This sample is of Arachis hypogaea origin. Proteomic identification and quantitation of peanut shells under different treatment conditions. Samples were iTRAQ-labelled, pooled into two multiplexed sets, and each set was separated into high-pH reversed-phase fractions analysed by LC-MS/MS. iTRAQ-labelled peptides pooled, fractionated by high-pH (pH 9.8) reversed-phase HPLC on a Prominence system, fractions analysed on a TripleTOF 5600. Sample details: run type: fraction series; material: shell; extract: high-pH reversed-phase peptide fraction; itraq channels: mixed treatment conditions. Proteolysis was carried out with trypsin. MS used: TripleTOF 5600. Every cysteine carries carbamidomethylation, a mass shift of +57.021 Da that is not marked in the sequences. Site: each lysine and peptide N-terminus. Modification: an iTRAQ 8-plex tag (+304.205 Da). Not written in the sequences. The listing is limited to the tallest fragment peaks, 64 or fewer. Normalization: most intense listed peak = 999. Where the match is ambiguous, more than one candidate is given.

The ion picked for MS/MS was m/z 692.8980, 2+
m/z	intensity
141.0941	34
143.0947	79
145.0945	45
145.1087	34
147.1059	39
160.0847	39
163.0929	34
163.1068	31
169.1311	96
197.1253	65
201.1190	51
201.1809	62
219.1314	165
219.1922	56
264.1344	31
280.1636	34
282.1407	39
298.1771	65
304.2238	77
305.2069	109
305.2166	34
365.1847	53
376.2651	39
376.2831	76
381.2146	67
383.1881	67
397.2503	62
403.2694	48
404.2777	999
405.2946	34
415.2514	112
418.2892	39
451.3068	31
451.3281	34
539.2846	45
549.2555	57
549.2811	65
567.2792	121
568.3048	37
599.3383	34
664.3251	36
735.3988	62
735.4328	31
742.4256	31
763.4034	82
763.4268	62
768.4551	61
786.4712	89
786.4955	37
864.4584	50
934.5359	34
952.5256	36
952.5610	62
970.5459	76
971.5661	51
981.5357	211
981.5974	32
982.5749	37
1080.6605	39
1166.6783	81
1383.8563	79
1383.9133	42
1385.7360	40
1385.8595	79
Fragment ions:
m/z 219.1314: y2
m/z 415.2514: y4
m/z 599.3383: y6
m/z 981.5357: y10
m/z 404.2777: b1
m/z 786.4712: b5
m/z 970.5459: b7
m/z 1166.6783: b9
m/z 397.2503: y4-H2O
m/z 768.4551: b5-H2O
m/z 952.5256: b7-H2O
m/z 376.2831: a1
m/z 280.1636: int. PVT-H2O
m/z 298.1771: int. PVT
m/z 381.2146: int. PSPV
m/z 383.1881: int. PPST
m/z 567.2792: int. PPSTPS
Candidate peptides:
#1 VPPSTPSPVTV (probable, 90%)
PTMs: only the fixed ones
Theoretical neutral mass: 1383.7916 Da
Backbone bonds with an ion: 4 of 10
Neutral mass: 1383.781 Da
Order taken from the database: P2-T5, P6-S7, P8-V9, T10-V11